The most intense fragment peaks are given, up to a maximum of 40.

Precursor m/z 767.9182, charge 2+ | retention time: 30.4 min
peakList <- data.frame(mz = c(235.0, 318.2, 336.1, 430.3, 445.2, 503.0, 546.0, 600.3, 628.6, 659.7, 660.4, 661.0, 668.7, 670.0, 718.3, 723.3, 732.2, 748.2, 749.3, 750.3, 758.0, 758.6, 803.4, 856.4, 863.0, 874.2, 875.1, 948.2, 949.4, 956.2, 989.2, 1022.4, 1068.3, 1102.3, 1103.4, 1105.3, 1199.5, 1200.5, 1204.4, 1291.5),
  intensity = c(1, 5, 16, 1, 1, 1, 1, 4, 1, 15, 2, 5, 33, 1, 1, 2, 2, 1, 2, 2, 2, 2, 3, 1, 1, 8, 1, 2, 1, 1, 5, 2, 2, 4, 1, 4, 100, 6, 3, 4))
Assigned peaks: 336.1 (b3), 600.3 (y11 2+), 659.7 (y12-H2O 2+), 661.0 (b6), 668.7 (y12 2+), 732.2 (b7), 758.6 (prec-H2O 2+), 874.2 (y8), 875.1 (y8 isotope), 989.2 (y9), 1102.3 (y10), 1103.4 (y10 isotope), 1105.3 (b10), 1199.5 (y11), 1200.5 (y11 isotope), 1204.4 (b11), 1291.5 (b12)
Top hit: VVHPLDAPFEVSPK
Assignment confidence: 0.99
Chemical formula: C72H111N17O20
Calculated monoisotopic mass: 1533.8191 Da
Matched intensity: 85%
Cleavages seen: 9 of 13
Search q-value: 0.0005
Protein's organism: Trichococcus patagoniensis
Observed mass: 1533.822 Da

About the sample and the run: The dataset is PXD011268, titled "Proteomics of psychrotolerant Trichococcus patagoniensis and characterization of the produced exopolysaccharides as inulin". Origin (species): Trichococcus patagoniensis. The study examines cold adaptation in the psychrotolerant bacterium Trichococcus patagoniensis, which grows best at 30 °C but can grow below 0 °C and produces exopolysaccharide in the cold. Proteomes of cells grown at 0 °C and 30 °C were compared in quadruplicate cultures. Each sample was split into 4 gel slices, and the exopolysaccharide was characterised. Sample conditions: strain: DSM 18806T; material: cells; treatment: growth at 30 °C; extract: French press lysate, in-gel tryptic digest; fraction: gel slice b. Protease for the digest: trypsin. Mass spectrometer: LTQ Orbitrap. Fragmentation method: CID. Fragments were measured at unit resolution, so match them within 0.5 m/z.